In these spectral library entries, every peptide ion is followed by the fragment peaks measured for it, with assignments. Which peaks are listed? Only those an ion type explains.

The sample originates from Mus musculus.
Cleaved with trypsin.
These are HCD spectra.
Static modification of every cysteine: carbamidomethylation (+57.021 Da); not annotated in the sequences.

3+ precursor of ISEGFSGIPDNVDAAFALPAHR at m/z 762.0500
mass: 102.055 rel: 152 assignment: Imm-E | mass: 110.071 rel: 53 assignment: Imm-H |
mass: 120.081 rel: 902 assignment: Imm-F | mass: 143.118 rel: 46 assignment: internal-GI-CO |
mass: 171.113 rel: 58 assignment: internal-GI | mass: 173.128 rel: 119 assignment: a2 |
mass: 175.118 rel: 198 assignment: y1 | mass: 183.113 rel: 83 assignment: b2-H2O |
mass: 183.149 rel: 188 assignment: internal-IP-CO | mass: 187.071 rel: 87 assignment: internal-EG |
mass: 189.087 rel: 47 assignment: internal-SE-CO | mass: 199.071 rel: 49 assignment: internal-SE-H2O |
mass: 201.123 rel: 152 assignment: b2 | mass: 211.144 rel: 156 assignment: internal-IP |
mass: 213.087 rel: 119 assignment: internal-PD | mass: 217.082 rel: 93 assignment: internal-SE |
mass: 219.112 rel: 70 assignment: internal-AF | mass: 235.108 rel: 54 assignment: internal-FS |
mass: 258.145 rel: 51 assignment: internal-SGI | mass: 274.103 rel: 187 assignment: internal-SEG |
mass: 290.150 rel: 50 assignment: internal-AAF | mass: 292.129 rel: 104 assignment: internal-GFS |
mass: 312.155 rel: 84 assignment: b3-H2O | mass: 312.177 rel: 47 assignment: y2 |
mass: 327.130 rel: 354 assignment: internal-PDN | mass: 349.150 rel: 44 assignment: internal-GFSG |
mass: 387.187 rel: 47 assignment: b4 | mass: 421.171 rel: 75 assignment: internal-SEGF |
mass: 426.198 rel: 124 assignment: internal-PDNV | mass: 463.241 rel: 61 assignment: y4-NH3 |
mass: 480.267 rel: 1000 assignment: y4 | mass: 541.224 rel: 405 assignment: internal-PDNVD |
mass: 593.351 rel: 340 assignment: y5 | mass: 612.261 rel: 130 assignment: internal-PDNVDA |
mass: 641.337 rel: 44 assignment: y12(2+) | mass: 660.296 rel: 114 assignment: b7-H2O |
mass: 664.388 rel: 509 assignment: y6 | mass: 678.309 rel: 133 assignment: b7 |
mass: 747.378 rel: 425 assignment: y14(2+) | mass: 773.377 rel: 96 assignment: b8-H2O |
mass: 791.393 rel: 151 assignment: b8 | mass: 811.457 rel: 568 assignment: y7 |
mass: 875.945 rel: 57 assignment: y17(2+) | mass: 882.493 rel: 415 assignment: y8 |
mass: 953.531 rel: 277 assignment: y9 | mass: 1068.556 rel: 515 assignment: y10 |
mass: 1167.629 rel: 79 assignment: y11 | mass: 1281.667 rel: 82 assignment: y12 |
mass: 1493.749 rel: 382 assignment: y14
Est. probability: 0.99

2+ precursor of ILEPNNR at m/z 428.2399
mass: 102.055 rel: 38 assignment: Imm-E | mass: 112.087 rel: 26 assignment: Imm-R-NH3 |
mass: 158.093 rel: 24 assignment: y1-NH3 | mass: 175.120 rel: 115 assignment: y1 |
mass: 199.181 rel: 704 assignment: a2 | mass: 212.104 rel: 29 assignment: internal-PN |
mass: 215.140 rel: 66 assignment: internal-LE-CO | mass: 227.176 rel: 287 assignment: b2 |
mass: 243.135 rel: 61 assignment: internal-LE | mass: 250.633 rel: 77 assignment: y4(2+) |
mass: 272.136 rel: 35 assignment: y2-NH3 | mass: 289.163 rel: 39 assignment: y2 |
mass: 326.147 rel: 19 assignment: internal-PNN | mass: 356.219 rel: 10 assignment: b3 |
mass: 386.180 rel: 56 assignment: y3-NH3 | mass: 403.206 rel: 48 assignment: y3 |
mass: 482.249 rel: 12 assignment: y4-H2O | mass: 483.233 rel: 107 assignment: y4-NH3 |
mass: 500.259 rel: 1000 assignment: y4 | mass: 611.292 rel: 132 assignment: y5-H2O |
mass: 629.302 rel: 577 assignment: y5 | mass: 724.377 rel: 10 assignment: y6-H2O |
mass: 742.387 rel: 335 assignment: y6
Est. probability: 0.99